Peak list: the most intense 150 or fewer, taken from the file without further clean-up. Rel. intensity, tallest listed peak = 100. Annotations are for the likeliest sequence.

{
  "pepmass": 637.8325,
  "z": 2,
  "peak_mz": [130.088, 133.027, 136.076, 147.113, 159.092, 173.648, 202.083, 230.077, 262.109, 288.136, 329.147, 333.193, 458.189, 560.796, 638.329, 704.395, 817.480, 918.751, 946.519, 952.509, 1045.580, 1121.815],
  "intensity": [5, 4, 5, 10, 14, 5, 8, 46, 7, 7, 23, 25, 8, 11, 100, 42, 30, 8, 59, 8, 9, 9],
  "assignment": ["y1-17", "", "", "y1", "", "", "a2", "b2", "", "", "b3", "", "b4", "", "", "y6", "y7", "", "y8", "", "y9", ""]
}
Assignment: NDVELTNQTLK
Match probability: 0.99
PTMs: none
Formula: C53H91N15O21
Calculated monoisotopic mass: 1273.6514 Da
Matched intensity: 54%
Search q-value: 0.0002
Source protein: Laminin subunit gamma-1 (LOC113499965, A0A7E5W6Z5)
Location: 1369-1379
Taxon: Trichoplusia ni
Observed mass: 1273.650 Da
Order taken from the database: N1-D2, T6-L10

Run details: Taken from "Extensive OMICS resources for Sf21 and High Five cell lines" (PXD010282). The study's record names Spodoptera frugiperda and Trichoplusia ni. Conditions of this sample: strain: High Five; material: cells; extract: tryptic peptides, high pH reversed-phase prefractionated; method: MaxQuant Andromeda peak list, HCD FTMS. Digestion of the proteins employed trypsin. Where isotope peaks gave a fragment's charge, it was converted to its singly charged m/z.